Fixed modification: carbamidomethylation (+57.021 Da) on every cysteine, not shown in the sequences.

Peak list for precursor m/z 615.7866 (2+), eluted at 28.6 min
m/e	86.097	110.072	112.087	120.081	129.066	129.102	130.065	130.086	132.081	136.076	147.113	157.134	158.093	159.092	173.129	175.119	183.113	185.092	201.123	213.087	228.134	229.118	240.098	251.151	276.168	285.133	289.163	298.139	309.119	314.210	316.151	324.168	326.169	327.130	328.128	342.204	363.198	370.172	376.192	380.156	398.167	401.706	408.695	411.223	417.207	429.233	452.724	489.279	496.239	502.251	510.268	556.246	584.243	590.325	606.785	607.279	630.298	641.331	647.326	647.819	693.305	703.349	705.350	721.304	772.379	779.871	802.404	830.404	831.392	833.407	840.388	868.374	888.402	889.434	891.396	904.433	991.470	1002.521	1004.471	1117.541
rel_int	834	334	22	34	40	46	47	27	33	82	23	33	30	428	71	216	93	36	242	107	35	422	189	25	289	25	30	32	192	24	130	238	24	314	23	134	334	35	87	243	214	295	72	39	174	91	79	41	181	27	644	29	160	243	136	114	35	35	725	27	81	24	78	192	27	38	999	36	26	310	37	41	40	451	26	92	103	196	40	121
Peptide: [Gln->pyro-Glu]-QQSAWHFSTR (prob. 0.99)
PTMs: cyclisation to pyroglutamate on the N-terminus; Mass error: +0.7 ppm; Intensity explained: 53%; Bond coverage: 8 of 9; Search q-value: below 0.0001; Taxon: Nezara viridula; Order not shown by the fragments: Q1-Q2
Identified fragments: 175.119 is y(1) | 276.168 is y(2) | 363.198 is y(3) | 510.268 is y(4) | 647.326 is y(5) | 324.168 is y(5)++ | 833.407 is y(6) | 417.207 is y(6)++ | 904.433 is y(7) | 452.724 is y(7)++ | 991.470 is y(8) | 496.239 is y(8)++ | 240.098 is b(2) | 327.130 is b(3) | 398.167 is b(4) | 584.243 is b(5) | 721.304 is b(6) | 868.374 is b(7) | 158.093 is y(1)-NH3 | 630.298 is y(5)-NH3 | 408.695 is y(6)-NH3++ | 309.119 is b(3)-H2O | 380.156 is b(4)-H2O | 370.172 is a(4) | 693.305 is a(6) | 606.785 is precursor-H2O++ | 607.279 is precursor-NH3++ | 285.133 is internal HF | 110.072 is imm H | 112.087 is imm R-NH3 | 120.081 is imm F | 159.092 is imm W

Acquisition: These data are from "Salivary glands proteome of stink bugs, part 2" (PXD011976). The sample was taken from Nezara viridula. Conditions of this sample: material: salivary glands; sex and stage: mature female; extract: soluble protein extract, trypsin digest. Digested with trypsin. Mass spectrometer used: Q Exactive Plus.